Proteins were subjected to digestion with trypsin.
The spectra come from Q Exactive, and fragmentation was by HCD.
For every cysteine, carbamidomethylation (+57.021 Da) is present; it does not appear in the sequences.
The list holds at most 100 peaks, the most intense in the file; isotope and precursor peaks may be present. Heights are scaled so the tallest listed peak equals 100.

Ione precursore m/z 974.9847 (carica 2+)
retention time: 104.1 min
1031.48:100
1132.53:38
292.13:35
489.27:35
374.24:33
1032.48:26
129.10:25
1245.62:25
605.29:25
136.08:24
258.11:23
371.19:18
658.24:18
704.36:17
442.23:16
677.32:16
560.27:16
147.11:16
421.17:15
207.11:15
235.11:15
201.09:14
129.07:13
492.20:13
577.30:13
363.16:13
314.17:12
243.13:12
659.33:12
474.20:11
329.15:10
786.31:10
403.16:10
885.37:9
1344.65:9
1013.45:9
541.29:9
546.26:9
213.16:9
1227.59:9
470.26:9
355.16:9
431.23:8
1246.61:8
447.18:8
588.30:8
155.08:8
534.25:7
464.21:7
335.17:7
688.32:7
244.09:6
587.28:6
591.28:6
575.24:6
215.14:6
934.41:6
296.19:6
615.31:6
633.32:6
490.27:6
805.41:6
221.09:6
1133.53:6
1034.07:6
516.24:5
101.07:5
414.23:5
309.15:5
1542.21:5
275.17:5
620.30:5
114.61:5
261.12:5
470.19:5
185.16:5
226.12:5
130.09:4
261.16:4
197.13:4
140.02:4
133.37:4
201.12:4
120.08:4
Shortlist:
* AYGAELVLTPGAEGMN[+0.9840]GAVK (99%)
PTMs: deamidation on N16; Elemental formula: C85H137N21O29S; Error: -3.2 ppm; Share of listed intensity explained: 73%; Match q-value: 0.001; Precursor neutral mass: 1947.955 Da; Order not shown by the fragments: A1-Y2, G11-E13, G17-V19
Annotated peaks: y11 (1031.48) | y12 (1132.53) | b3 (292.13) | y5 (489.27) | y4 (374.24) | y11 iso1 (1032.48) | y1-H2O (129.10) | y13 (1245.62) | b6 (605.29) | imm(Y) (136.08) | internal GAE (258.11) | internal GAEL (371.19) | b7 (704.36) | y7 (677.32) | y1 (147.11) | internal YGAE (421.17) | a2 (207.11) | b2 (235.11) | internal AE (201.09) | internal GA (129.07) | b5 (492.20) | a6 (577.30) | b4 (363.16) | internal AEL (314.17) | internal EL (243.13) | b5-H2O (474.20) | y11-H2O (1013.45) | internal LV (213.16) | y13-H2O (1227.59) | internal PGAE (355.16) | y13 iso1 (1246.61) | internal PG (155.08) | a5 (464.21) | a4 (335.17) | internal N[+0.9840]GA (244.09) | b6-H2O (587.28) | internal LT (215.14) | y10 (934.41) | internal YG (221.09) | y12 iso1 (1133.53) | y11 2+ (516.24) | internal GA-CO (101.07) | y6 (620.30) | internal LV-CO (185.16) | internal PGA (226.12) | y1-NH3 (130.09) | internal LT-H2O (197.13)